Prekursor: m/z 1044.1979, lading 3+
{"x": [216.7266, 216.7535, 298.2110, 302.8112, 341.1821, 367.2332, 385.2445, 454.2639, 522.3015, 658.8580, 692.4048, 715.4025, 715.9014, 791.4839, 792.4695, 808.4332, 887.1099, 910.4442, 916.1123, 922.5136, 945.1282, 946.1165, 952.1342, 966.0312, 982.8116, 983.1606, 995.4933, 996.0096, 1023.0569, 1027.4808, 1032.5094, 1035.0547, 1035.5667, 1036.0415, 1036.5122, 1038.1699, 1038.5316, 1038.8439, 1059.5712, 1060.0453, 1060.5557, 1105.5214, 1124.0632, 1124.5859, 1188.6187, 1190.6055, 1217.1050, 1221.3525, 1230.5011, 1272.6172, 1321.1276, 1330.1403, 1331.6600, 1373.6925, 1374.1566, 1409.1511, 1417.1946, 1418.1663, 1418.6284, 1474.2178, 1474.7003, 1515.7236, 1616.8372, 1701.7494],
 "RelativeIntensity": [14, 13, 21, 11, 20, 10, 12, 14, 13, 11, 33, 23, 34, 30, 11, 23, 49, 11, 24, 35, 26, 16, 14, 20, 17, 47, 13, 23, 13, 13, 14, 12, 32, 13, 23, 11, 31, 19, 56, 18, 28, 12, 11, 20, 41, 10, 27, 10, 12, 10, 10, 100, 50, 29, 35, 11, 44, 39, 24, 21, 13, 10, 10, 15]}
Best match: ALLSSPEGEEKATSDADLKEHMVGIIFSR
Confidence: very high, 99%
Modified residues: none; Calculated monoisotopic mass: 3129.5652 Da; Error: +2.1 ppm; Matched intensity: 50%; Bonds covered: 15 of 28; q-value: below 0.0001; Observed mass: 3129.572 Da
Fragment assignments: 522.30: y4, 692.40: y6, 791.48: y7, 922.51: y8, 1059.57: y9, 1188.62: y10, 658.86: y11 2+, 715.40: y12 2+, 808.43: y14 2+, 995.49: y18 2+, 1124.06: y20 2+, 1217.11: y22 2+, 1330.14: y24 2+, 1373.69: y25 2+, 1417.19: y26 2+, 945.13: y26 3+, 298.21: b3, 385.24: b4, 1515.72: b15, 1701.75: b17, 1036.51: b20 2+, 1272.62: y23-H2O 2+, 1321.13: y24-H2O 2+, 367.23: b4-H2O, 454.26: b5-H2O, 1027.48: b20-H2O 2+, 1038.53: p-NH3 3+, 715.90: y12 2+ 13C

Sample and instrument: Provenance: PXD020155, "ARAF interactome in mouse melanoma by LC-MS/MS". In terms of species, the sample is from Mus musculus. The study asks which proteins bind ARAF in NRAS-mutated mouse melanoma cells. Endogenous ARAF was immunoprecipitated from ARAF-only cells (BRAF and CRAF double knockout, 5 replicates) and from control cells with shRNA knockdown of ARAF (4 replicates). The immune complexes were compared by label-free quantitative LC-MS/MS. Conditions of this sample: strain: NRAS-mutated mouse melanoma cells; material: cultured melanoma cells; medium: HAM F-12 with 10% fetal bovine serum; extract: anti-ARAF immunoprecipitation, on-bead tryptic digest. The enzyme used for digestion was trypsin. Instrument: Q Exactive HF-X; fragmentation: HCD.